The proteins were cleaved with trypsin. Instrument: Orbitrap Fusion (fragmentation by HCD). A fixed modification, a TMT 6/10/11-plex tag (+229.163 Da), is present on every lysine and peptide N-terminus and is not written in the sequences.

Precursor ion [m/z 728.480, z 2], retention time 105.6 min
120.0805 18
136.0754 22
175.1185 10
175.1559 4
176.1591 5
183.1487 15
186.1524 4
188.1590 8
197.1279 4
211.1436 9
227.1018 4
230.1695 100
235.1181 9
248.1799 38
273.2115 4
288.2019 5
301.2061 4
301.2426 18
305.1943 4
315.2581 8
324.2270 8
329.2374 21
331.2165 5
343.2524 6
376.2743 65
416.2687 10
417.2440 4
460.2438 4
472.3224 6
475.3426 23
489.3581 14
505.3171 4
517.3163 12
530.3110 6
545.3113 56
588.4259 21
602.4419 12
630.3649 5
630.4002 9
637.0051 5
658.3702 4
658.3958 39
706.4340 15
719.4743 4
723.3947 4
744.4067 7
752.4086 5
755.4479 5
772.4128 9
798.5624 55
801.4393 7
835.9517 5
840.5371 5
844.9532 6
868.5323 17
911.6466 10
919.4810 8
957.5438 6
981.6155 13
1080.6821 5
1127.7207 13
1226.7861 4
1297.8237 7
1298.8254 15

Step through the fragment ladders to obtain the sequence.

The 2+ precursor at m/z 728.480 corresponds to a neutral mass of 1454.945 Da.

Series: y; read from: C-terminus; start: water plus a proton (19.018):
y1 376.2743: +357.2565 = K(+229.16)
y2 475.3426: +99.0683 = V
y3 588.4259: +113.0833 = L/I
y5 798.5624: +210.1365 = a gap that may be L/I + P (this step gives no order)
y6 911.6466: +113.0842 = L/I
y8 1127.7207: +216.0741 = a gap that may be C + L/I, or D + T, or E + S (this step gives no order)
Interval from the last y ion to the full peptide (MH+): 328.23 = V with the terminal +229.16

The b-ion series, read from the N-terminus, with a start of 1.007 (one proton):
b1 329.2374: +328.2301 = V with the terminal +229.16
b2 416.2687: +87.0313 = S
b3 545.3113: +129.0426 = E
b4 658.3958: +113.0845 = L/I
b5 755.4479: +97.0521 = P
b6 868.5323: +113.0844 = L/I
b7 981.6155: +113.0832 = L/I
b8 1080.6821: +99.0666 = V
From the last b ion up to MH+ less water: 357.26 = K(+229.16)

It matches VSELPIIVK, which is 1454.948 Da by calculation. The steps do not tell L from I, so the letters chosen there are not shown by the ladders.

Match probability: 99%
Ions assigned: 183.15 (int LP-CO); 211.14 (int LP); 230.17 (whole tag); 301.24 (a(1)); 324.23 (int LPI); 329.24 (b(1)); 376.27 (y(1)); 416.27 (b(2)); 475.34 (y(2)); 517.32 (a(3)); 545.31 (b(3)); 588.43 (y(3)); 630.40 (a(4)); 658.40 (b(4)); 719.47 (parent-H2O(2+)); 755.45 (b(5)); 798.56 (y(5)); 840.54 (a(6)); 868.53 (b(6)); 911.65 (y(6)); 981.62 (b(7)); 1080.68 (b(8)); 1127.72 (y(8))